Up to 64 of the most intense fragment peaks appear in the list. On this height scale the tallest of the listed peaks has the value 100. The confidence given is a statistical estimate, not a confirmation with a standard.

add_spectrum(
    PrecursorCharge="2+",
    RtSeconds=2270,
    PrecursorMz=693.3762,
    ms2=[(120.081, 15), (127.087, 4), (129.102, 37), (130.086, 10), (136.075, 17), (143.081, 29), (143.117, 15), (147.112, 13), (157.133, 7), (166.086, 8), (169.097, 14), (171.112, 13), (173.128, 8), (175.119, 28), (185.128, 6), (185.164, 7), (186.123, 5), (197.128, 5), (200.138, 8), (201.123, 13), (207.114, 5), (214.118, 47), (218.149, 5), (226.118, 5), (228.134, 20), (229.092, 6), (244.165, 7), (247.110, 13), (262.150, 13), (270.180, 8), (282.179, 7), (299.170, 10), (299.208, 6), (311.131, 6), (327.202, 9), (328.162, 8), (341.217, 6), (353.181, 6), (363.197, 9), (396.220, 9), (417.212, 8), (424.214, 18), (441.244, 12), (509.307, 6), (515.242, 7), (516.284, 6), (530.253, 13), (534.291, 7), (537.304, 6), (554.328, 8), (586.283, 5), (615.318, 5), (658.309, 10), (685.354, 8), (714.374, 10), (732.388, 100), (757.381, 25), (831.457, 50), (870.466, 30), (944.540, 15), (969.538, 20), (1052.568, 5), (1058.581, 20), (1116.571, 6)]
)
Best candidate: AVVM[+15.9949]VIVQPEER
Confidence: 0.99
Next best: nothing close
Modifications: oxidation on M4; Calculated mass: 1384.7384 Da; Precursor mass error: -0.4 ppm; Explained intensity: 22%; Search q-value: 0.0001; Stretches of unproven order: A1-V2, P9-E11
Peak assignments: [(175.12, "y1"), (530.25, "y4"), (658.31, "y5"), (757.38, "y6"), (870.47, "y7"), (969.54, "y8"), (1116.57, "y9"), (171.11, "b2"), (270.18, "b3"), (417.21, "b4"), (516.28, "b5"), (1052.57, "y9-CH4SO"), (143.12, "a2"), (341.22, "int(IVQ)")]
Likely interfering peptide: AAALNIVPTSTGAAK/2 at m/z 692.89, with b2 143.08, y1 147.11, b3 214.12, y2 218.15, b4 327.20, b5 441.24, b6 554.33, y8 732.39, y9 831.46, y10 944.54, y11 1058.58

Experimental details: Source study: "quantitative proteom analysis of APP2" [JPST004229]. The sample is from Arabidopsis thaliana. Cleaved with trypsin. Spectra were acquired by HCD fragmentation; the instrument was Orbitrap Exploris 480.